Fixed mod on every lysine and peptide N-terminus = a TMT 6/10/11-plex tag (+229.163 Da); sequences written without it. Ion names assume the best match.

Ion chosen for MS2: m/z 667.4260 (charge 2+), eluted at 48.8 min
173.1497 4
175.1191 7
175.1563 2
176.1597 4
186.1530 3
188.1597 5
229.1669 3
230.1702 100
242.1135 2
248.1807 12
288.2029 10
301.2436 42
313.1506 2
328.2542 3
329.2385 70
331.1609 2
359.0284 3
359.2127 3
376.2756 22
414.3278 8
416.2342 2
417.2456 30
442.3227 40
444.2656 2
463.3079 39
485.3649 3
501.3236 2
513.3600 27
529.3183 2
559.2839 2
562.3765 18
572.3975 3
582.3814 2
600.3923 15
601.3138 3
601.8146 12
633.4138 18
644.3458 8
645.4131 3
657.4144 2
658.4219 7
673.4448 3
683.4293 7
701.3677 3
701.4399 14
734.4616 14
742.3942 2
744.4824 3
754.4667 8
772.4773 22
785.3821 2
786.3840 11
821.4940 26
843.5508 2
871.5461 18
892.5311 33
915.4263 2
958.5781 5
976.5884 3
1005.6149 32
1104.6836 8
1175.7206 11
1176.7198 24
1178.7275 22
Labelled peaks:
230.17,whole tag
301.24,a1
329.24,b1
331.16,int. ASTA
376.28,y1
414.33,a2
442.32,b2
463.31,y2
485.36,a3
513.36,b3
562.38,y3
572.40,a4
582.38,b4-H2O
600.39,b4
633.41,y4
658.42,precursor-H2O^2
673.44,a5
683.43,b5-H2O
701.44,b5
734.46,y5
744.48,a6
754.47,b6-H2O
772.48,b6
821.49,y6
843.55,a7
871.55,b7
892.53,y7
958.58,b8
1005.61,y8
Proposed peptide: VIASTAVSK 99%
PTMs: only the fixed ones
Precursor error: -0.6 ppm
Share of listed intensity explained: 73%
Backbone bonds with an ion: 8 of 8
Source protein: RH07059p (Eb1, Q6NNE2)
Residues: 177-185
Taxon: Drosophila melanogaster
Residues the ladder does not order: none

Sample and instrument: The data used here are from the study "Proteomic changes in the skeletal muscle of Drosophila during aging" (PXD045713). The sample was taken from Drosophila melanogaster. Experimental condition: run type: fraction series; strain: w1118; material: thorax (skeletal muscle), male; mixed conditions: age 1 week and 8 weeks; fraction: 6. The protease used was trypsin. Instrument: Orbitrap Fusion (fragmentation by HCD).